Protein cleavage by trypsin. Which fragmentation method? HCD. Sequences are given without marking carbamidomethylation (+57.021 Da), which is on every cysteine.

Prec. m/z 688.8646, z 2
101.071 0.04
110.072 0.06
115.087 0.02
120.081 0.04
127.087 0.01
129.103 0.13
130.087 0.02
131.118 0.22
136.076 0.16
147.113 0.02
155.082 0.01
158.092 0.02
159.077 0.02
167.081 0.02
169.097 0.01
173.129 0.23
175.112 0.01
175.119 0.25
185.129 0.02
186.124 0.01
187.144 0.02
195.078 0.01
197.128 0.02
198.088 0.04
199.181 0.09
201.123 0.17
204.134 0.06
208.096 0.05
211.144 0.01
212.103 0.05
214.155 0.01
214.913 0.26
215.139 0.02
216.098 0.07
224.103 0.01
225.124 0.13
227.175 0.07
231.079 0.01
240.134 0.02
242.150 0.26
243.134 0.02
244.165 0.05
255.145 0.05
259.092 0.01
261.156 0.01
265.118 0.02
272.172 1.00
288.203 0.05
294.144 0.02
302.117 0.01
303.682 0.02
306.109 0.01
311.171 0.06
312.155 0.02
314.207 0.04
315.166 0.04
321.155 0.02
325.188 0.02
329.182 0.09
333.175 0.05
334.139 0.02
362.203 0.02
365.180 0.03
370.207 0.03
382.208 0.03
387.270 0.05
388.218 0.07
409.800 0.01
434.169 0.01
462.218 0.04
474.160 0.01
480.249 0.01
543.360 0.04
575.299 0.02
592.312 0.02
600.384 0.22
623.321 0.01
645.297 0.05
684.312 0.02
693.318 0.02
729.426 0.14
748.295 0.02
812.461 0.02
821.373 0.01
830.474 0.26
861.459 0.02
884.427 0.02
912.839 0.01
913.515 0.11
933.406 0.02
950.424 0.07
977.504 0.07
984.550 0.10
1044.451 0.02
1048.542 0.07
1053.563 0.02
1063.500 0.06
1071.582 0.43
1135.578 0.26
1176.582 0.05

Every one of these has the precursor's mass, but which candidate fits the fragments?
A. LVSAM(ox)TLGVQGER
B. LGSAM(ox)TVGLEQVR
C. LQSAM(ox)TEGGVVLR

C (LQSAM(ox)TEGGVVLR). Matching b and y ions: 1 for A, 3 for B and 12 for C.

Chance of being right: 99%
Matched peaks: {"101.07": "imm(Q)", "158.09": "y1-NH3", "175.12": "y1", "214.16": "a2", "225.12": "b2-NH3", "242.15": "b2", "288.20": "y2", "311.17": "b3-H2O", "312.16": "b3-NH3", "329.18": "b3", "382.21": "b4-H2O", "387.27": "y3", "434.17": "internal QSAM(ox)", "480.25": "y9-H2O++", "543.36": "y5", "600.38": "y6", "623.32": "y12-H2O++", "729.43": "y7", "812.46": "y8-H2O", "830.47": "y8", "913.52": "y9-CH4SO", "977.50": "y9", "984.55": "y10-CH4SO", "1048.54": "y10", "1071.58": "y11-CH4SO", "1135.58": "y11"}